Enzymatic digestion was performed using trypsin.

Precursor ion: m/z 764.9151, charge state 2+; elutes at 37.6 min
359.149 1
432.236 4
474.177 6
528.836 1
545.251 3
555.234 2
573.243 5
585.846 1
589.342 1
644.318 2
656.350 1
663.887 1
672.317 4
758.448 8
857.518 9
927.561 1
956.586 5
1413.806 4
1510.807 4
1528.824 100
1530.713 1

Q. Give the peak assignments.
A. y7 = 758.448 | y8 +V = 857.518 | y9 +V = 956.586 | y11++ +DV = 585.846 | y13++ +GV = 663.887 | y14 +S = 1413.806 | b5 = 474.177 | b6 +V = 573.243 | b7 +V = 672.317 | b6-H2O = 555.234 | a6 = 545.251 | a7 = 644.318 | parent = 1528.824

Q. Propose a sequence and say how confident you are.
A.
- DSGVDVVVGLRPTSK	confident

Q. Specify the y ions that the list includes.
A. y7, y8, y9, y11, y13 and y14.

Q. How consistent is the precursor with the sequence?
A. We calculate m/z 764.9201, so the error is -6.6 ppm.